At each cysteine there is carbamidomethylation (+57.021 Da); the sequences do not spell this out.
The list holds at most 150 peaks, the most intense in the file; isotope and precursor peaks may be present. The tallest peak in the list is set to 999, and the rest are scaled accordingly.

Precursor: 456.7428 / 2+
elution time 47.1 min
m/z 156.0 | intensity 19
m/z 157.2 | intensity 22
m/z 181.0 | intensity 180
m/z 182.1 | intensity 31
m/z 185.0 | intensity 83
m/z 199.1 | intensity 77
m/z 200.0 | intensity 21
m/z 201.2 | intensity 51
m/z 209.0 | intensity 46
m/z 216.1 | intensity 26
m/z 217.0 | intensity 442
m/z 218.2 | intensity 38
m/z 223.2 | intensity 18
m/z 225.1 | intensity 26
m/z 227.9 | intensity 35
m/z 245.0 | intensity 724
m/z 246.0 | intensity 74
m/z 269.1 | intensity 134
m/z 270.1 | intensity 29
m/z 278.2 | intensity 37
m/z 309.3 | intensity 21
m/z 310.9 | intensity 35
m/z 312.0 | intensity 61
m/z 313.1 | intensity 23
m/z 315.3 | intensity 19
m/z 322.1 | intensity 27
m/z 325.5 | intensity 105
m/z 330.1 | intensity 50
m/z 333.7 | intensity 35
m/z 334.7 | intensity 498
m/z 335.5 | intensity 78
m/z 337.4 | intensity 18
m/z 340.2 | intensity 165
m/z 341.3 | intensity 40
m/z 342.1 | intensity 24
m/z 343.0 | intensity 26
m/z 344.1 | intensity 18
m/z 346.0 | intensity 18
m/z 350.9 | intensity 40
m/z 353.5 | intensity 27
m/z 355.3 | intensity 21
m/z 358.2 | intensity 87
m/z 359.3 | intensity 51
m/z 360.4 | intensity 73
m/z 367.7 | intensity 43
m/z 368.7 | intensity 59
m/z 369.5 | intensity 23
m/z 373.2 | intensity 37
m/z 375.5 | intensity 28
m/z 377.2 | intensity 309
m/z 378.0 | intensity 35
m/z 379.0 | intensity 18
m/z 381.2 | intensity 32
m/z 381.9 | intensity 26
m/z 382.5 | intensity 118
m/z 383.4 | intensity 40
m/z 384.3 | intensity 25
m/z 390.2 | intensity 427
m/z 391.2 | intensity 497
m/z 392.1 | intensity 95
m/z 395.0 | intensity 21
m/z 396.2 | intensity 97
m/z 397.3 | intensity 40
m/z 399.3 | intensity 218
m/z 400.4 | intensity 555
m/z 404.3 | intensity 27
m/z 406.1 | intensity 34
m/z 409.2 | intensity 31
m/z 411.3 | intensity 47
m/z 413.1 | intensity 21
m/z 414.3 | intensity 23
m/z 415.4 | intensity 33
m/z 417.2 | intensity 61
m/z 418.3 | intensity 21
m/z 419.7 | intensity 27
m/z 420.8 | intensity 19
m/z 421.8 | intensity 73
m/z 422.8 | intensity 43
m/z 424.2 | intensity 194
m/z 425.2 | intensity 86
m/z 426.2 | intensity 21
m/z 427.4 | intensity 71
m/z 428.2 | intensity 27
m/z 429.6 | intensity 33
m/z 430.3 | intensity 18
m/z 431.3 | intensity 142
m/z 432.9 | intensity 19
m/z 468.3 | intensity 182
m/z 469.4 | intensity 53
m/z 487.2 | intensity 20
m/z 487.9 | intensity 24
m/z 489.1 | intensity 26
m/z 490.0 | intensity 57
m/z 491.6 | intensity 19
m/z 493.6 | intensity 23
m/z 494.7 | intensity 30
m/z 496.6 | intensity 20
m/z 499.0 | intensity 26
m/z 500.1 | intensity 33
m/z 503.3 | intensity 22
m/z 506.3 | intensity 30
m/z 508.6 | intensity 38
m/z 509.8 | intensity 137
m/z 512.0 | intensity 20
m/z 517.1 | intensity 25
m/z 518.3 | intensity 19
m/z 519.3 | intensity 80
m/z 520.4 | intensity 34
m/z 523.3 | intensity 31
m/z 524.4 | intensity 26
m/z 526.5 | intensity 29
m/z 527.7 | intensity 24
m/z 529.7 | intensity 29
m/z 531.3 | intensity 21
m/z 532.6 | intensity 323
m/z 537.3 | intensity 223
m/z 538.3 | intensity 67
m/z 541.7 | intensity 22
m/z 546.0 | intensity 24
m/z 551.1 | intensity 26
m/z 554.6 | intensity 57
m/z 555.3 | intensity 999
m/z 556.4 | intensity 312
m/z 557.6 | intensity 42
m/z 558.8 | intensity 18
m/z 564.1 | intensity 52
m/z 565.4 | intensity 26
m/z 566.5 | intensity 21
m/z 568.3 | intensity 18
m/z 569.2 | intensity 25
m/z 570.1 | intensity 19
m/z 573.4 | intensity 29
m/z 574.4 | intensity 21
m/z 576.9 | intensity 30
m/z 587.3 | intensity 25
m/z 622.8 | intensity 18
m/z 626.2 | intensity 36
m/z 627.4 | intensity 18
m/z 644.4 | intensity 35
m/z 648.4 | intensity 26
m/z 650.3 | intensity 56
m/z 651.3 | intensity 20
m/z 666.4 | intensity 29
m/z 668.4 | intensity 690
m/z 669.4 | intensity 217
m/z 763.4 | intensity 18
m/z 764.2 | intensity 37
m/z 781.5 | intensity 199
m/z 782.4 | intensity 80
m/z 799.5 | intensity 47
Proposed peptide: DELSKAHI 99%
Modifications: none | Chemical formula: C39H65N11O14 | Mass error: -0.2 ppm | Backbone bonds with an ion: 6 of 7 | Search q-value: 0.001 | Protein match: Ran GTPase-activating protein 1 (rna1, P41391) | Position in protein: 379-386 | Protein's organism: Schizosaccharomyces pombe | Order not fixed by the main ion series: K5-A6
Fragment assignments: a2 = 217.0; b2 = 245.0; y2 = 269.1; y6 2+ = 334.7; y3 or b3-H2O = 340.2; b3 = 358.2; b7 2+ = 391.2; y7 2+ = 399.3; y4 = 468.3; y4 13C = 469.4; y5-H2O = 537.3; y5 = 555.3; y5 13C = 556.4; b6 = 644.4; y6 = 668.4; y6 13C = 669.4; b7 = 781.5; b7 13C = 782.4

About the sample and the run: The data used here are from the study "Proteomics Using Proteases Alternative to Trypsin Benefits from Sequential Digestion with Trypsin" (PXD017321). The sample comes from Schizosaccharomyces pombe OY26. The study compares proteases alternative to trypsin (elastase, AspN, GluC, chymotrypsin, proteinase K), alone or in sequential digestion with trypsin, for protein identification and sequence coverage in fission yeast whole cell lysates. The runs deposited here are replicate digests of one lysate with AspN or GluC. Experimental condition: strain: oy26; material: whole cell lysate; extract: in-gel digest with AspN. Proteins were subjected to digestion with Asp-N. Precursors were fragmented using CID; instrument: LTQ Orbitrap Elite. Low-resolution MS/MS; allow 0.5 m/z on fragment masses.